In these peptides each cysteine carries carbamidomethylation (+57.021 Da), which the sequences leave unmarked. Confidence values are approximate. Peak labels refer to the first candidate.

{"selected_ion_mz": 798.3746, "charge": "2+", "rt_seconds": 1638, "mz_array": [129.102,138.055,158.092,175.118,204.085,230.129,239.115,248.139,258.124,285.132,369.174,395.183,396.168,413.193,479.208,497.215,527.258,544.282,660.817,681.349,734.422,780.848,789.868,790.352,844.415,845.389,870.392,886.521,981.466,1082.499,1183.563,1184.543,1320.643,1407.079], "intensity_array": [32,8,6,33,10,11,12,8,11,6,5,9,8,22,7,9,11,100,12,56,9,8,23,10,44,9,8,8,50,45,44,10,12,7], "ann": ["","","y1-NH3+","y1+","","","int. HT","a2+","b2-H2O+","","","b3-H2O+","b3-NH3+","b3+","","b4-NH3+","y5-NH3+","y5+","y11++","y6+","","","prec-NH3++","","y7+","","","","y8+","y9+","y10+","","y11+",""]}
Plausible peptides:
* QFHTTHYHPSNAR	0.99
Mods: none | Molecular formula: C70H98N24O20 | Error: -2.7 ppm | Intensity explained: 78% | Backbone bonds with an ion: 8 of 12 | From protein: Presequence protease, mitochondrial (Pitrm1, A0A0G2K6D5) | Location: 251-263 | Organism: Rattus norvegicus | Measured neutral mass: 1594.735 Da

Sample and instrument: Species: Rattus norvegicus. The protein sample was treated with trypsin for digestion. The peptides were measured on Q Exactive.